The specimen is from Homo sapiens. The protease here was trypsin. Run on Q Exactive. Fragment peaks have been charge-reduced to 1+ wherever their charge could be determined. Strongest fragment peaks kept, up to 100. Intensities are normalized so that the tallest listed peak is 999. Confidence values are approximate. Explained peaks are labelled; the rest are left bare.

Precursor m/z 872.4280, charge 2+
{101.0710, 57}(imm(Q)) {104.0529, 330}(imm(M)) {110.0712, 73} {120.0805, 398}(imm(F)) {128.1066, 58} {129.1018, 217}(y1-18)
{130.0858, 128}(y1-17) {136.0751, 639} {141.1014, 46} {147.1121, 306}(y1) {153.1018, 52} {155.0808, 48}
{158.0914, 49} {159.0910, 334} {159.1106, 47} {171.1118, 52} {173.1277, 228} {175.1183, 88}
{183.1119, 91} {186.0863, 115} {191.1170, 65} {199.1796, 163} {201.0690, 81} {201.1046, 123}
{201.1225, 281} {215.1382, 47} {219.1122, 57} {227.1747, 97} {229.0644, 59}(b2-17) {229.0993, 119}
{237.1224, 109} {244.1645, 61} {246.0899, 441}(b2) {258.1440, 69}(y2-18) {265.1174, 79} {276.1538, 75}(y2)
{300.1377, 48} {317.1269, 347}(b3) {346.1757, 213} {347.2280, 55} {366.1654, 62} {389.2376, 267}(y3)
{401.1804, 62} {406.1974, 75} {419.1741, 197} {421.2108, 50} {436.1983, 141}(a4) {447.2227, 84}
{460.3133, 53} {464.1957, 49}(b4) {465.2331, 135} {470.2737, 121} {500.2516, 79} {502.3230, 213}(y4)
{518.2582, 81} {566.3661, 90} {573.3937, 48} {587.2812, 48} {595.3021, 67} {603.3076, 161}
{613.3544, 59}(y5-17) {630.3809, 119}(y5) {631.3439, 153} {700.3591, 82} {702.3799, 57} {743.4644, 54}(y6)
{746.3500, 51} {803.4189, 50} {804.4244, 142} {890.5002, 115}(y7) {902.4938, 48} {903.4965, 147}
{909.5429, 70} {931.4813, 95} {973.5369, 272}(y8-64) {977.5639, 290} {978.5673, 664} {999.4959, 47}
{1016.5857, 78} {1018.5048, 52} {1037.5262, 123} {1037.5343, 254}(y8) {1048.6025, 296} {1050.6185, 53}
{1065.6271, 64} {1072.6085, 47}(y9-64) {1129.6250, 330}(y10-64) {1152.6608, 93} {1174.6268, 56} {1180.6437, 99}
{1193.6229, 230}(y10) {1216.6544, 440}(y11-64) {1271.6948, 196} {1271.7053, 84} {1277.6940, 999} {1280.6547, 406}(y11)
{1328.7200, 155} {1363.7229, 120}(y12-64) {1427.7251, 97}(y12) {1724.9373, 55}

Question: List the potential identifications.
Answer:
1) MNAFSGVM(+15.99)M(+15.99)LQLLEK, almost certain